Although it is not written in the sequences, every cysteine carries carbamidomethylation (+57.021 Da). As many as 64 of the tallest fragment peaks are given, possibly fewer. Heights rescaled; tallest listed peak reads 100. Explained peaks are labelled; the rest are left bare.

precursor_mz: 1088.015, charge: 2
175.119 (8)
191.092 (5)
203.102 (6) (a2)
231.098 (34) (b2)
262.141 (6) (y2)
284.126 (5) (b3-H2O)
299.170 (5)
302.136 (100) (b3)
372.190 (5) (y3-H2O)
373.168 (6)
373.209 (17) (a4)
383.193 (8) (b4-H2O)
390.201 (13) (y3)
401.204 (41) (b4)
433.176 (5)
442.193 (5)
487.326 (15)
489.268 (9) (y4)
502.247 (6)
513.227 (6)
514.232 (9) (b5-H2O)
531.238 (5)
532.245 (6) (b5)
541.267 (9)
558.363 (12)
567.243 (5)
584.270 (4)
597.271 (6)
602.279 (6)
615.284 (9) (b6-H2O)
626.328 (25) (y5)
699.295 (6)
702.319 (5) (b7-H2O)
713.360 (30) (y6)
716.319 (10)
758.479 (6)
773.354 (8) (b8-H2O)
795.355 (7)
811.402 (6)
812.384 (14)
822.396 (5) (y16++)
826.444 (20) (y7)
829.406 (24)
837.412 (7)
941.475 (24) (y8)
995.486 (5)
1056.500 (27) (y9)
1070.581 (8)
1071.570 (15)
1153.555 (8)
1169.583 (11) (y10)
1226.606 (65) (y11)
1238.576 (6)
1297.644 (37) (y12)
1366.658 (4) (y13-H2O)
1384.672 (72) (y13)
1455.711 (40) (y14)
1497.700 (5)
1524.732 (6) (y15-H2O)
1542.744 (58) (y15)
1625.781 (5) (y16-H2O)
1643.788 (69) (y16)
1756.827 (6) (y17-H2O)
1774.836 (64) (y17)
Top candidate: TEAVMTSASAGIDDLSHVQDK
Posterior probability: 0.99
Runners-up: none found
Elemental formula: C89H147N25O36S
Monoisotopic mass: 2174.0161 Da
Intensity explained: 78%
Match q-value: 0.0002
Source protein: ATP-binding protein (SRIMR7_11490, A0ABY3YXI4)
Residues: 50-70
Organism: Streptomyces rimosus
Precursor neutral mass: 2174.015 Da
Order taken from the database: T1-E2, D20-K21

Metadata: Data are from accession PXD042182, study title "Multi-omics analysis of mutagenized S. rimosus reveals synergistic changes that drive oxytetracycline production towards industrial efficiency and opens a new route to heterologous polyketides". The origin of the sample is Streptomyces rimosus subsp. rimosus. Sample conditions: material: cells. Cleaved with trypsin. The instrument was Q Exactive HF. The software merged each recognised isotope cluster into one peak at charge 1.